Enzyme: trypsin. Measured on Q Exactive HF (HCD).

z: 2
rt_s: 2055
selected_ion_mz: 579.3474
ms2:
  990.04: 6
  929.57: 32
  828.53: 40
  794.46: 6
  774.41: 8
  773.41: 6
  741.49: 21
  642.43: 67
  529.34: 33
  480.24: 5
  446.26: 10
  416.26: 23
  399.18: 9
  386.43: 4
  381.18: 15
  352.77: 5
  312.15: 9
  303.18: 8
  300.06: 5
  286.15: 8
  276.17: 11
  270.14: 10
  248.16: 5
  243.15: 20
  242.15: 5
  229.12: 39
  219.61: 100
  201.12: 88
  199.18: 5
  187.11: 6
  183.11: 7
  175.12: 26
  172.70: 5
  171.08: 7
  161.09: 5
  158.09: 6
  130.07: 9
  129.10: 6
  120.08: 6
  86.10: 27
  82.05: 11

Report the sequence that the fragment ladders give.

The neutral mass calculated from the precursor m/z 579.3474 and charge 2+ is 1156.680 Da.

From the C-terminus, the y series, with water plus one proton (19.018) as its origin:
y1 175.12: +156.10 = R
y2 303.18: +128.06 = Q
y3 416.26: +113.08 = L/I
y4 529.34: +113.08 = L/I
y5 642.43: +113.09 = L/I
y6 741.49: +99.06 = V
y7 828.53: +87.04 = S
y8 929.57: +101.04 = T
Remainder from the last y ion to MH+: 228.12 = a gap that fits D + L/I, or E + V (order open)

Partial sequence: [228.12]TSVLLLQR. Any L could be I.

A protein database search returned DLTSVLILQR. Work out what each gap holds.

228.12: DL, 228.111 by calculation
Whole peptide: calculated 1156.682 Da, measured 1156.680.

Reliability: secure
Fragment matches:
* 201.12 = a2+
* 642.43 = y5+
* 828.53 = y7+
* 229.12 = b2+
* 529.34 = y4+
* 929.57 = y8+
* 86.10 = L/I immonium
* 175.12 = y1+
* 416.26 = y3+
* 741.49 = y6+
* 312.15 = b3-H2O+
* 399.18 = b4-H2O+
* 303.18 = y2+
* 286.15 = y2-NH3+
* 158.09 = y1-NH3+
* 187.11 = int(SV)
* 242.15 = int(LQ)